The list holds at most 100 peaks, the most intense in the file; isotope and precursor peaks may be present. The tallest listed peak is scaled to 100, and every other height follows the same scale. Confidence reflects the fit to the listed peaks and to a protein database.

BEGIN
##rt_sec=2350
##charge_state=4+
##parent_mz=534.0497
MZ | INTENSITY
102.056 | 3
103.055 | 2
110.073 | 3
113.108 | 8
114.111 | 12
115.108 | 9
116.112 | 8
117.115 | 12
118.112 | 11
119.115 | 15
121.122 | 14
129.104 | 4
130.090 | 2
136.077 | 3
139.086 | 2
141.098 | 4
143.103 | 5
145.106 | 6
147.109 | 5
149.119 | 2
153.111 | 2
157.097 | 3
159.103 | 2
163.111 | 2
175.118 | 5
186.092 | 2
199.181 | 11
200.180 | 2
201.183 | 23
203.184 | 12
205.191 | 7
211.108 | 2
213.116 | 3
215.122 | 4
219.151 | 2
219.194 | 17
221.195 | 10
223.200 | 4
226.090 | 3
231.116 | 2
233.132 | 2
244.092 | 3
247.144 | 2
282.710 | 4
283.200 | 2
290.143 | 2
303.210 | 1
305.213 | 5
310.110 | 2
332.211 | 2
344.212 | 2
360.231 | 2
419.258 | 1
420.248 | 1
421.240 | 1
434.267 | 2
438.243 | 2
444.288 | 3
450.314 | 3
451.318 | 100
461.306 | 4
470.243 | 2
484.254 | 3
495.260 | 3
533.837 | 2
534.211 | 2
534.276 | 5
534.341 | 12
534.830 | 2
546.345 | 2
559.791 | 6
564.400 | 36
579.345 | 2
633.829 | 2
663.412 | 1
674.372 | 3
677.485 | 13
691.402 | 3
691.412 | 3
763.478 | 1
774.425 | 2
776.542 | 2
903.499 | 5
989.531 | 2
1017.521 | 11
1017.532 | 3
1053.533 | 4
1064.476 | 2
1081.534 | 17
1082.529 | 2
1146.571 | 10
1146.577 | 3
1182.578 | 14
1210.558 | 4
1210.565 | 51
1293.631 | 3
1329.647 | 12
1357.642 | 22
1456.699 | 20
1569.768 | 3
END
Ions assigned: [(451.318, "y1 +K[+304.2054]"), (564.400, "y2 +I"), (282.710, "y2(2+)"), (677.485, "y3 +L"), (776.542, "y4 +V"), (461.306, "b1 +[+304.2054]-R"), (691.402, "b3 +TE"), (484.254, "b5(2+) +M[+15.9949]E"), (1081.534, "b6 +N"), (1210.565, "b7 +E"), (1357.642, "b8 +F"), (1456.699, "b9 +V"), (1569.768, "b10 +L"), (674.372, "b3-NH3"), (1017.521, "b6-CH4SO"), (1064.476, "b6-NH3"), (1146.571, "b7-CH4SO"), (1293.631, "b8-CH4SO"), (663.412, "a3"), (1053.533, "a6"), (1182.578, "a7"), (244.092, "EN internal"), (247.144, "FV internal"), (102.056, "imm(E)"), (305.213, "intact tag"), (113.108, "tag reporter"), (114.111, "tag reporter"), (115.108, "tag reporter"), (116.112, "tag reporter"), (117.115, "tag reporter"), (118.112, "tag reporter"), (119.115, "tag reporter"), (121.122, "tag reporter"), (1082.529, "b6 13C")]
Best hit: [+304.2054]-RTEM[+15.9949]ENEFVLIK[+304.2054] (confidence 0.99)
PTMs: an iTRAQ 8-plex tag on the N-terminus, oxidation on M4 and an iTRAQ 8-plex tag on K12
Molecular formula: C80[13C]14H157N23[15N]2O28S
Theoretical neutral mass: 2132.1761 Da
Cleavages seen: 9 of 11
From protein: Keratin, type II cytoskeletal 8 (KRT8, P05787)
Residues: 186-197
Order taken from the database: T2-E3, M4-E5

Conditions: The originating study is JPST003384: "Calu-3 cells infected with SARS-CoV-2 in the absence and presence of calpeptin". The sample originates from Homo sapiens. Sample details: strain: Calu-3; material: cells. Digestion protease: trypsin. Tandem mass spectra were obtained on TripleTOF 5600.